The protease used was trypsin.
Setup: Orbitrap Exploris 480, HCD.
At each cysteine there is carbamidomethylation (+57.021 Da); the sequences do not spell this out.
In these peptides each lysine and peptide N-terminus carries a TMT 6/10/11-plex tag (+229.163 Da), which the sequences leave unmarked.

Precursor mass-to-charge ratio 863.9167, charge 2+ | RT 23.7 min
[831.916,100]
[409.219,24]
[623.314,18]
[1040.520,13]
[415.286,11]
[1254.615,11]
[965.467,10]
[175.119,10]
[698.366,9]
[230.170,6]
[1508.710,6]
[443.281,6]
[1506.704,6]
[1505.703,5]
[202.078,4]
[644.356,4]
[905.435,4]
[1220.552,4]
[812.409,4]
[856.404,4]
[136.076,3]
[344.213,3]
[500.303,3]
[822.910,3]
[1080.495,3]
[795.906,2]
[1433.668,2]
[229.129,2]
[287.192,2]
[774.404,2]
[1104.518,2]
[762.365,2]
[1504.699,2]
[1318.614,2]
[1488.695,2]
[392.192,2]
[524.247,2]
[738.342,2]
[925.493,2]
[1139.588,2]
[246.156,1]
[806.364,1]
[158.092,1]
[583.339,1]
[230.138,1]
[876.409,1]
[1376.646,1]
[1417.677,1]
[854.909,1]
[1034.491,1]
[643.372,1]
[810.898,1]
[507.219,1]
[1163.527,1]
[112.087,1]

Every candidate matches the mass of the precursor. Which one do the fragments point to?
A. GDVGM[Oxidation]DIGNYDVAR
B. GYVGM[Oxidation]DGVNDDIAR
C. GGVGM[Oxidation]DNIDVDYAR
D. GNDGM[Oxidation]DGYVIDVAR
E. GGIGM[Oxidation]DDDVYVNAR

Candidate C. Compare the matched b and y ions: 5 for A, 3 for B, 16 for C, 3 for D and 4 for E.

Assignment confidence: firm
Peak assignments: {"immonium R-NH3": 112.087, "immonium Y": 136.076, "y1-NH3": 158.092, "y1": 175.119, "y2-NH3": 229.129, "tag ion": 230.170, "y2": 246.156, "b1": 287.192, "b2": 344.213, "y3-NH3": 392.192, "y3": 409.219, "a3": 415.286, "b3": 443.281, "b4": 500.303, "y4-NH3": 507.219, "y4": 524.247, "b5-CH4SO": 583.339, "y5": 623.314, "b6-CH4SO": 698.366, "y6": 738.342, "b6": 762.365, "b7-CH4SO": 812.409, "precursor-CH4SO++": 831.916, "precursor-H2O++": 854.909, "b7": 876.409, "b8-CH4SO": 925.493, "y8": 965.467, "b9-CH4SO": 1040.520, "y9": 1080.495, "b9": 1104.518, "b10-CH4SO": 1139.588, "y10-CH4SO": 1163.527, "y11-CH4SO": 1220.552, "b11-CH4SO": 1254.615, "b11": 1318.614, "y13-CH4SO": 1376.646, "b12-CH4SO": 1417.677}